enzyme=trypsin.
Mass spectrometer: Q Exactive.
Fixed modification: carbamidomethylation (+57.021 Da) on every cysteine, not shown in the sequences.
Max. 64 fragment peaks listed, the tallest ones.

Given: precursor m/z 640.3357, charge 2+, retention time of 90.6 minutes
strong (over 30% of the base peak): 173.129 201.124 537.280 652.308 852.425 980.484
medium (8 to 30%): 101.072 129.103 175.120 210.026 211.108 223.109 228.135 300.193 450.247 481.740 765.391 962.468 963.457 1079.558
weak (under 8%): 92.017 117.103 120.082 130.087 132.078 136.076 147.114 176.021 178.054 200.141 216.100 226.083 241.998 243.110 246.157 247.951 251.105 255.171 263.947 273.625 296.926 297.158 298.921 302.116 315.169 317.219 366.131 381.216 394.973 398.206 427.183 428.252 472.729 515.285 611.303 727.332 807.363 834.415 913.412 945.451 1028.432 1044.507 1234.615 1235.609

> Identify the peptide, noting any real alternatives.
SLVQSLDSGFAR [high, 99%]

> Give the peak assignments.
y1 = 175.120 | y2 = 246.157 | y4 = 450.247 | y5 = 537.280 | y6 = 652.308 | y7 = 765.391 | y8 = 852.425 | y9 = 980.484 | y10 = 1079.558 | b2 = 201.124 | b3 = 300.193 | b4 = 428.252 | b5 = 515.285 | y8-H2O = 834.415 | y9-H2O = 962.468 | y9-NH3 = 963.457 | y9-H2O++ = 481.740 | a2 = 173.129 | int. VQ-CO = 200.141 | int. QS = 216.100 | int. VQ = 228.135 | int. VQS-H2O = 297.158 | int. VQS = 315.169 | Imm-Q = 101.072 | Imm-F = 120.082

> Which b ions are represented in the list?
b2, b3, b4 and b5.

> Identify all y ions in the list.
y1, y2, y4, y5, y6, y7, y8, y9 and y10.

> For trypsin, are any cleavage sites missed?
It has none.

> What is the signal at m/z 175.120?
The m/z 175.120 peak is y1, meaning the last residue (R), charge 1+.